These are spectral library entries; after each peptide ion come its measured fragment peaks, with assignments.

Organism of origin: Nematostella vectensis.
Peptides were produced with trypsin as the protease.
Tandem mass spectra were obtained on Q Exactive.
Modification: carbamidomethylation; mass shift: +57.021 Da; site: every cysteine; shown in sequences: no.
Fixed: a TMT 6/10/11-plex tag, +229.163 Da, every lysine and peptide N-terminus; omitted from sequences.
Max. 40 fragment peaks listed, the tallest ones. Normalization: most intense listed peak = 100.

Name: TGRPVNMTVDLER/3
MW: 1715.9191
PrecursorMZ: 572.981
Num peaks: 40
102.055 11 imm(E)
104.053 8 imm(M)
110.071 60
112.087 12 imm(R-NH3)
115.087 9
116.071 11
120.081 9
136.075 14
156.077 7
158.092 17 y1-NH3
169.133 14
175.119 95 y1
230.170 21 cleaved tag
417.245 52 y3
501.286 14
527.313 33 b3-NH3
532.272 9 y4
544.339 13 b3
601.786 7
624.364 13 b4-NH3
631.339 10 y5
664.349 16
695.438 9
723.433 7 b5-NH3
732.387 14 y6
779.901 11
837.477 7 b6-NH3
863.427 9 y7
957.550 7
977.470 13 y8
1086.596 18 b8
1143.561 11
1173.591 11 y10
1203.569 17
1228.701 11
1256.658 8
1300.687 100 b10
1413.772 11 b11
1542.793 10
1559.794 36
Posterior probability: 99%

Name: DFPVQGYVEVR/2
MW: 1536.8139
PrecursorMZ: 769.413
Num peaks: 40
102.055 12 imm(E)
110.071 40
120.080 9 imm(F)
124.087 100
136.075 39 imm(Y)
140.047 19
158.092 18 y1-NH3
175.118 64 y1
176.159 12
184.096 20
188.159 10
229.117 9 int VE
230.169 75 cleaved tag
273.211 16
274.186 66 y2
340.150 10
345.196 87 b1
376.274 12
393.232 26
464.269 27 a2
492.263 39 b2
589.314 9 b3
603.367 13
688.383 24 b4
722.373 15 y6
732.410 39
816.441 15 b5
850.438 11 y7
873.462 43 b6
883.485 47
940.506 66
1025.593 12
1036.526 22 b7
1046.558 62 y9
1053.589 22
1193.626 55 y10
1264.640 25 b9
1308.649 12
1379.691 23
1380.687 62
Posterior probability: 99%